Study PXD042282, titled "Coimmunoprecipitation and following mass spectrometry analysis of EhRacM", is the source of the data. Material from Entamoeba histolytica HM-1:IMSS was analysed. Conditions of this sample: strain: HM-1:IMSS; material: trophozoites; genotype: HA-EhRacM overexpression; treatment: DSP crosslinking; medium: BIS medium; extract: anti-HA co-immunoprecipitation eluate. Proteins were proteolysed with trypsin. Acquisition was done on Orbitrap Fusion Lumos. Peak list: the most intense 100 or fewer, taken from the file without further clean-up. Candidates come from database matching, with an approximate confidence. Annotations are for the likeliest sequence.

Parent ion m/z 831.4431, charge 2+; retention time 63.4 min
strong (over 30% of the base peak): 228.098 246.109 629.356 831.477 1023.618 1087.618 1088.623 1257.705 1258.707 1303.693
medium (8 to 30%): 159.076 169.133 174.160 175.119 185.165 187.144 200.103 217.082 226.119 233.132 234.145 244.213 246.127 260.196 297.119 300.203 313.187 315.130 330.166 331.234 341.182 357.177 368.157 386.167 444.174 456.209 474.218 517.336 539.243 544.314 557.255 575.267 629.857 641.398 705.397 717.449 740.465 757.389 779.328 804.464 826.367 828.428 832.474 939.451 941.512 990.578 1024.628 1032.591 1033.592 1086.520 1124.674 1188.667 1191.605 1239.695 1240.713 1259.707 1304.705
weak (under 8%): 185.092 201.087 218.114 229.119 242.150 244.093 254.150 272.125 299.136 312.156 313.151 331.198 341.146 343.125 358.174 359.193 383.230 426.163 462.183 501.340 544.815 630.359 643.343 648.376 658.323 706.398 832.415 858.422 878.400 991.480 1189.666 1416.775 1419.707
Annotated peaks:
* 1087.618 = y11
* 1023.618 = y11-CH4SO
* 246.109 = b3
* 228.098 = b3-H2O
* 1088.623 = y11 iso1
* 1303.693 = y13
* 1024.628 = y11-CH4SO iso1
* 804.464 = y8
* 705.397 = y7
* 557.255 = b6-H2O
* 1239.695 = y13-CH4SO
* 1188.667 = y12
* 341.182 = b4-H2O
* 456.209 = b5-H2O
* 740.465 = y8-CH4SO
* 1304.705 = y13 iso1
* 641.398 = y7-CH4SO
* 331.234 = y3
* 575.267 = b6
* 1124.674 = y12-CH4SO
* 544.314 = y11++
* 260.196 = y2
* 474.218 = b5
* 330.166 = int. TID
* 1189.666 = y12 iso1
* 331.198 = a4
* 501.340 = y5
* 648.376 = y6
* 218.114 = a3
* 643.343 = y13-H2O++
* 544.815 = y11++ iso1
* 383.230 = int. PSVV
* 359.193 = b4
* 312.156 = int. TID-H2O
* 1416.775 = y14
* 858.422 = b9
* 706.398 = y7 iso1
Assignment: SGTIDTPSVVGM[Oxidation]AVALK, near certain, 99%
Formula: C71H124N18O25S
Precursor error: +0.6 ppm
Explained intensity: 46%
Backbone bonds with an ion: 10 of 16
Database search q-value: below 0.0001
Species: Entamoeba histolytica
Residues the ladder does not order: S1-T3, P7-V9, A13-V14, L16-K17
Likely interfering peptide: IQDISLLVSDSNSNR, 2+, precursor 830.93. Ions: y1 175.119, b2 242.150, b3 357.177, y7 779.328, y8 878.400, y9 991.480, y11 1191.605, y13 1419.707